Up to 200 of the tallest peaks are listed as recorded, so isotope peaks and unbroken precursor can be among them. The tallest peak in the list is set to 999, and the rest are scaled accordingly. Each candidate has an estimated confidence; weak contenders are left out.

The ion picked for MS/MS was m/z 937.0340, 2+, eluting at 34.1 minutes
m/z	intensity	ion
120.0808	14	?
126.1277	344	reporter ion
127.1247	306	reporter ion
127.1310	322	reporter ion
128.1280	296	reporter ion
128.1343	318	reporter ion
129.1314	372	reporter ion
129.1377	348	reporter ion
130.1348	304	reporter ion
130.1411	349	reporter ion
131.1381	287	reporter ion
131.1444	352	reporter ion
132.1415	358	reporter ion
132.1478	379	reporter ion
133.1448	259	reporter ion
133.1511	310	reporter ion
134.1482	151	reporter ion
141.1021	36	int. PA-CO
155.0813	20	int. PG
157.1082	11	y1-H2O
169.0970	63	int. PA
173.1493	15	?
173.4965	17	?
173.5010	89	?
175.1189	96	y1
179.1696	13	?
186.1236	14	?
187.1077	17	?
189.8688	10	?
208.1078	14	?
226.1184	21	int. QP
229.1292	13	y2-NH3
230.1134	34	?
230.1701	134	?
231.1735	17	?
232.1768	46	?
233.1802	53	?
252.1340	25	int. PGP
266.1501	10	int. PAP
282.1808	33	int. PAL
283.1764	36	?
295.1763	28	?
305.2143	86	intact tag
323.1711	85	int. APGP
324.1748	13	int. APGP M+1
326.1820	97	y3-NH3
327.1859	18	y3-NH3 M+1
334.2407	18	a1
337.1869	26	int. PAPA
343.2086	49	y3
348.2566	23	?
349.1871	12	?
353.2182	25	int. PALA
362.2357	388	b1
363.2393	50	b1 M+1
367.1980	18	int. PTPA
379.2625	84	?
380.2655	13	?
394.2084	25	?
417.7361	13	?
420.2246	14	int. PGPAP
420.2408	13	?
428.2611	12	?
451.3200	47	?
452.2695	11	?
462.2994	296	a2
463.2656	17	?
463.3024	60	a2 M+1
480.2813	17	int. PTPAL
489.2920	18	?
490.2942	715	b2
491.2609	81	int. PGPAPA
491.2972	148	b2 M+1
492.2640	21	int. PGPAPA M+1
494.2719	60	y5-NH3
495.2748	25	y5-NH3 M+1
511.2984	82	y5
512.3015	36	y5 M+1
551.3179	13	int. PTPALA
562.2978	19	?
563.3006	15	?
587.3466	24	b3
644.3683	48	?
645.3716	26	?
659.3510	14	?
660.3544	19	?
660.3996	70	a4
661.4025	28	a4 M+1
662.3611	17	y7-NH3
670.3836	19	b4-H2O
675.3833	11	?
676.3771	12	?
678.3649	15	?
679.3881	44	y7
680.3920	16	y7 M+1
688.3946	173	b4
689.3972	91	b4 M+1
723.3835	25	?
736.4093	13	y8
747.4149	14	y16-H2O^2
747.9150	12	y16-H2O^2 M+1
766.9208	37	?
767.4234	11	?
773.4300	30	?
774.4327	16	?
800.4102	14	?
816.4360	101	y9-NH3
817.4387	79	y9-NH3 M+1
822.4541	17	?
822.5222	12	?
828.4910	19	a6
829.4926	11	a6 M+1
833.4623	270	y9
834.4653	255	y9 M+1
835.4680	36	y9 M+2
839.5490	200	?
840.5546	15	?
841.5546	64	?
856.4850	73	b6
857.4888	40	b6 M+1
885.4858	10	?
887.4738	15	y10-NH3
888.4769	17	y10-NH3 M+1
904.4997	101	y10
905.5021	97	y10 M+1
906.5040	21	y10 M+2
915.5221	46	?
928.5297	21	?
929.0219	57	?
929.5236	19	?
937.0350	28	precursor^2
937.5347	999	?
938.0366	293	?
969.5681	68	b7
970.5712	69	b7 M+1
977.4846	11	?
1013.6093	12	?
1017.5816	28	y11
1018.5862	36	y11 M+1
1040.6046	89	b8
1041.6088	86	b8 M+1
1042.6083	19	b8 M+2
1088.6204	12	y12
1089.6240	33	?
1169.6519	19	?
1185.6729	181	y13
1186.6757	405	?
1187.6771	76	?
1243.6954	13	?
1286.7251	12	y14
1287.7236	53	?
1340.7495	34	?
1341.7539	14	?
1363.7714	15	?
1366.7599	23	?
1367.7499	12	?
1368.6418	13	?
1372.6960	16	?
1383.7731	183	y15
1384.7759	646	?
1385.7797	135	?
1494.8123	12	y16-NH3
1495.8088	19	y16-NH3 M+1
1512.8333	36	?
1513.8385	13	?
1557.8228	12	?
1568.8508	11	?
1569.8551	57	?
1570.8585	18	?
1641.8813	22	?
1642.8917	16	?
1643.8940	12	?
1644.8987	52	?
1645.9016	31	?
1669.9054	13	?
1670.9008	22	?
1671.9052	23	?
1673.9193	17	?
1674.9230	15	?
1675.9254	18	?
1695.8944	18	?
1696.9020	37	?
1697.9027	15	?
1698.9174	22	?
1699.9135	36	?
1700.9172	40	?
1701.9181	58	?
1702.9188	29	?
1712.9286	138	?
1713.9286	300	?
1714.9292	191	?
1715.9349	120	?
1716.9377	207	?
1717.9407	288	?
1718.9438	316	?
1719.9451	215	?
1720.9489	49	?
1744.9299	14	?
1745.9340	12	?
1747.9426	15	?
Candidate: [+304.2071]-GQPTPALAPGPAPAPAR [99%]
Mods: a TMTpro tag on the N-terminus; Calculated mass: 1872.0542 Da; Backbone bonds with an ion: 13 of 16; Source protein: DnaJ homolog subfamily B member 6 (Dnajb6, Q6AYU3); Residues: 247-263; Precursor neutral mass: 1872.053 Da; Order not shown by the fragments: P11-A12, P13-A14, P15-A16

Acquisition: The analysed material came from Rattus norvegicus. Cleavage enzyme: trypsin. Data were collected with HCD fragmentation on Orbitrap Fusion.